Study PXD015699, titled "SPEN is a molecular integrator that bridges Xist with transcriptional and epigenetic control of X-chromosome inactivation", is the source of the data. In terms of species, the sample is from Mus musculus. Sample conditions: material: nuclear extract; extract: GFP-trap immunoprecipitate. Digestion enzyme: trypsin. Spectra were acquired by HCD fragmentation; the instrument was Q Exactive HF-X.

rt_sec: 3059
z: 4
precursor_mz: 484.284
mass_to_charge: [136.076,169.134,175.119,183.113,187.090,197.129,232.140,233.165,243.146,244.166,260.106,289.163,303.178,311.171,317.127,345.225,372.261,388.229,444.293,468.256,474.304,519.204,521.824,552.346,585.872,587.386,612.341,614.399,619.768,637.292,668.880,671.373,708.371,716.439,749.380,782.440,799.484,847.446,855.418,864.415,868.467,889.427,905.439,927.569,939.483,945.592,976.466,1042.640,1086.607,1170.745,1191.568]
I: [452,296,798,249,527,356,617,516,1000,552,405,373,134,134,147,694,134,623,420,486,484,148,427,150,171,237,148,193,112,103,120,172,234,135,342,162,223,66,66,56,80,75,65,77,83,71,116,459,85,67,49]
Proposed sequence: MMQIFIKPGGAFIKKPK (90%)
Mods: none
Molecular formula: C92H152N22O19S2
Share of listed intensity explained: 14%
Backbone bonds with an ion: 5 of 16
Observed mass: 1933.107 Da
Fragment matches: 244.166 y2 | 372.261 y3 | 521.824 y10^2 | 585.872 y11^2 | 945.592 y9 | 1042.640 y10 | 1170.745 y11